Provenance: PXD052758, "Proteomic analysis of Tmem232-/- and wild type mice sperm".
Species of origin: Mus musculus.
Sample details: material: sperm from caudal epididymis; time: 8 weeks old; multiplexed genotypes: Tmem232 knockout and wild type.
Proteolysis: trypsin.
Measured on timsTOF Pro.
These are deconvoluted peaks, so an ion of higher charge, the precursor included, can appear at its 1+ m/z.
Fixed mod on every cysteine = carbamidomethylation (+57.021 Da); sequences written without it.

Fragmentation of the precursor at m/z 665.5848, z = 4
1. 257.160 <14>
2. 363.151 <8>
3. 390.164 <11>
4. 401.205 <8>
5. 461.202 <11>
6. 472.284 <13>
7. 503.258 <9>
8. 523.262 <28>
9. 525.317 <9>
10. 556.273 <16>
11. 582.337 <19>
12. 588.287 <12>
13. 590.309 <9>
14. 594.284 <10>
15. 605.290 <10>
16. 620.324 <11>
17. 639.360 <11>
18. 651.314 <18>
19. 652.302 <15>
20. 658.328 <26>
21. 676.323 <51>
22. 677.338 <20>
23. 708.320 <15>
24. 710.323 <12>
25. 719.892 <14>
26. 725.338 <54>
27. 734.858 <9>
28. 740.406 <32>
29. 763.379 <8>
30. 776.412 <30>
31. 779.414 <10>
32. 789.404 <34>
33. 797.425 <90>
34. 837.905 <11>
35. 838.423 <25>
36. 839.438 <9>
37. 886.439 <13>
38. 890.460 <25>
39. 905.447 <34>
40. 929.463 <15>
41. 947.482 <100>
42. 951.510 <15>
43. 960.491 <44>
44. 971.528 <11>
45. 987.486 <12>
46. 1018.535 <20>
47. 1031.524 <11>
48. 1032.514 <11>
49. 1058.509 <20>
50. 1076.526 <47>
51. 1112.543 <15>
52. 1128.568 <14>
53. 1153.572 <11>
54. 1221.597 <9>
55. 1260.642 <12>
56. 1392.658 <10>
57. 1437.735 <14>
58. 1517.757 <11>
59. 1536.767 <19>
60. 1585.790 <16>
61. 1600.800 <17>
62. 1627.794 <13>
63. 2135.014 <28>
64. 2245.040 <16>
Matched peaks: 525.317: y4 | 582.337: y5 | 740.406: y7 | 797.425: y8 | 960.491: y9 | 1031.524: y10 | 588.287: b5 | 725.338: b6 | 838.423: b7 | 951.510: b8 | 556.273: b9++ | 620.324: b10++ | 2135.014: b19 | 257.160: y2-H2O | 779.414: y8-H2O | 708.320: b6-NH3 | 390.164: int. PEY | 461.202: int. PEYA
Plausible peptides:
1) KGEICHLLCKPEYAYGSAGHLQK (high)
Modifications: only the fixed ones
Elemental formula: C117H183N33O34S2
Bonds covered: 12 of 22
Species: Mus musculus
Measured neutral mass: 2658.310 Da
Stretches of unproven order: K1-C5, P11-Y13, S17-A18, H20-K23